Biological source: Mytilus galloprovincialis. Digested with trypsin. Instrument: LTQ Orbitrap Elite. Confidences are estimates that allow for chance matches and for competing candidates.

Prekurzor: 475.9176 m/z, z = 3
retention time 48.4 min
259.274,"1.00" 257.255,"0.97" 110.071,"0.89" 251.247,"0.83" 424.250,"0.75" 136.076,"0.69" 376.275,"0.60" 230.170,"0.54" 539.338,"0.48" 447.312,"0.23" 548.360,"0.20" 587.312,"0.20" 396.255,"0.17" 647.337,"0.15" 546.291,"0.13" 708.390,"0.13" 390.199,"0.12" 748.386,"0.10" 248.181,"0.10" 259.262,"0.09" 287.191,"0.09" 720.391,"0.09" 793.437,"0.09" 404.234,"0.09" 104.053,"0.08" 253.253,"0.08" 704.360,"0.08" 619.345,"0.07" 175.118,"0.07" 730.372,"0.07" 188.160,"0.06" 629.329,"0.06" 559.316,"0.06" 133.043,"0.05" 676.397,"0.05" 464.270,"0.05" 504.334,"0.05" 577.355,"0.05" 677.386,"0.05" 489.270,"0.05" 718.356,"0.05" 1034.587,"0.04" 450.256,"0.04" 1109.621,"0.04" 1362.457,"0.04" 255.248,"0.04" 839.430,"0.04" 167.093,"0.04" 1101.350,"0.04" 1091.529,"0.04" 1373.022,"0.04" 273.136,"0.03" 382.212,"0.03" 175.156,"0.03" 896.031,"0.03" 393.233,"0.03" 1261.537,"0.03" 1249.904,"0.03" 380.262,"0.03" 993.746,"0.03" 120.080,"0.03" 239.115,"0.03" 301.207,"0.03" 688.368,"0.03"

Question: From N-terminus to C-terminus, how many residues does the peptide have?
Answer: Residues: 8.

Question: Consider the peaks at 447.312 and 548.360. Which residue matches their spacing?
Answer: Here the gap is 101.048, a match for threonine (T) with its residue mass of 101.048.

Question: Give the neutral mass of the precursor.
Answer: With 1.00728 as the proton mass, (m/z − 1.00728) × 3 = 1424.731 Da.

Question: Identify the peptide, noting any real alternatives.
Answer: [TMT6plex]-GHYMC[Carbamidomethyl]TAK[TMT6plex]
Conf.: 0.99
Lower-ranked matches: n/a

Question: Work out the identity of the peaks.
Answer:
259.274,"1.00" [none] 257.255,"0.97" [none] 110.071,"0.89" [immonium H] 251.247,"0.83" [none] 424.250,"0.75" [b2] 136.076,"0.69" [immonium Y] 376.275,"0.60" [y1] 230.170,"0.54" [tag ion] 539.338,"0.48" [none] 447.312,"0.23" [y2] 548.360,"0.20" [y3] 587.312,"0.20" [b3] 396.255,"0.17" [a2] 647.337,"0.15" [none] 546.291,"0.13" [none] 708.390,"0.13" [y4] 390.199,"0.12" [none] 748.386,"0.10" [none] 248.181,"0.10" [none] 259.262,"0.09" [none] 287.191,"0.09" [b1] 720.391,"0.09" [none] 793.437,"0.09" [none] 404.234,"0.09" [none] 104.053,"0.08" [immonium M] 253.253,"0.08" [none] 704.360,"0.08" [none] 619.345,"0.07" [none] 175.118,"0.07" [none] 730.372,"0.07" [none] 188.160,"0.06" [none] 629.329,"0.06" [none] 559.316,"0.06" [a3] 133.043,"0.05" [immonium C(cam)] 676.397,"0.05" [none] 464.270,"0.05" [none] 504.334,"0.05" [none] 577.355,"0.05" [none] 677.386,"0.05" [none] 489.270,"0.05" [none] 718.356,"0.05" [b4] 1034.587,"0.04" [none] 450.256,"0.04" [none] 1109.621,"0.04" [none] 1362.457,"0.04" [none] 255.248,"0.04" [none] 839.430,"0.04" [y5] 167.093,"0.04" [none] 1101.350,"0.04" [none] 1091.529,"0.04" [none] 1373.022,"0.04" [none] 273.136,"0.03" [none] 382.212,"0.03" [none] 175.156,"0.03" [none] 896.031,"0.03" [none] 393.233,"0.03" [none] 1261.537,"0.03" [none] 1249.904,"0.03" [none] 380.262,"0.03" [none] 993.746,"0.03" [none] 120.080,"0.03" [none] 239.115,"0.03" [none] 301.207,"0.03" [none] 688.368,"0.03" [none]

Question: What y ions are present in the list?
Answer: y1, y2, y3, y4 and y5.

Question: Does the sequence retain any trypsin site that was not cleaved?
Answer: No missed sites.

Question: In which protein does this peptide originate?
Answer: Uncharacterized protein (MGAL_10B031161, A0A8B6HQU0), residues 122 to 129 (not unique: other genes encoding it, 4).